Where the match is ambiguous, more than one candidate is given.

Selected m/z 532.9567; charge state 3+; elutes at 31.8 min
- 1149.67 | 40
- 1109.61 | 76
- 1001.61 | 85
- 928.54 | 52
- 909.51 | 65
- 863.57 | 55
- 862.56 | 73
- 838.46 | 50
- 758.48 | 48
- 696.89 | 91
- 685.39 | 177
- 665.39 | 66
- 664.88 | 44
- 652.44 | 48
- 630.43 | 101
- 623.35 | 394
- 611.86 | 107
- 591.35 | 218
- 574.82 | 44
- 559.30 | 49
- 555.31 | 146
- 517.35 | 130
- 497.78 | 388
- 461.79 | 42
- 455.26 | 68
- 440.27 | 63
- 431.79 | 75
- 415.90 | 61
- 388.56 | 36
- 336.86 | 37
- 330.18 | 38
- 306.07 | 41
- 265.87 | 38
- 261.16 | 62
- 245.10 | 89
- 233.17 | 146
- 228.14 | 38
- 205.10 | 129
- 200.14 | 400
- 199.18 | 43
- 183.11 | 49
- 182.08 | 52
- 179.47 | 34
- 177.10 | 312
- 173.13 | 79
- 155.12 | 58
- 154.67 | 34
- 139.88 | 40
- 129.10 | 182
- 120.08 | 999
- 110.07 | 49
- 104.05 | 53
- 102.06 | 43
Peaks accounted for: 517.35 is y4, 630.43 is y5 +L, 1001.61 is y8 +EEL, 574.82 is y9 2+ +M[Oxidation], 623.35 is y10 2+ +P, 415.90 is y10 3+, 696.89 is y11 2+ +F, 205.10 is b2 +GF, 129.10 is y1-H2O, 200.14 is y3-NH3 2+, 177.10 is a2, 245.10 is internal PM[Oxidation], 102.06 is imm E, 104.05 is imm M, 120.08 is imm F
Assignment: GFFPM[Oxidation]EELLTLRK
P(correct): 99%
PTMs: oxidation on M5 | Intensity explained: 52% | Cleavages seen: 6 of 12 | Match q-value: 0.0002 | Protein: 1-deoxy-D-xylulose-5-phosphate synthase (DEACI_0479, A0A8S0WIC9) | Location: 84-96 | Organism: Acididesulfobacillus acetoxydans | Precursor neutral mass: 1595.848 Da

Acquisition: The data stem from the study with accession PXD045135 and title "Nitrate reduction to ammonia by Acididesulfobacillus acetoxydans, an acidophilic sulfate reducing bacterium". Derived from Acididesulfobacillus acetoxydans. Sample details: strain: DSM 29876; material: cells; medium: anoxic basal medium with glycerol and yeast extract; time: mid-exponential phase; treatment: sulfate as electron acceptor (20 mM sulfate). Digested with trypsin. The instrument was Orbitrap Exploris 480, and the fragmentation method was HCD.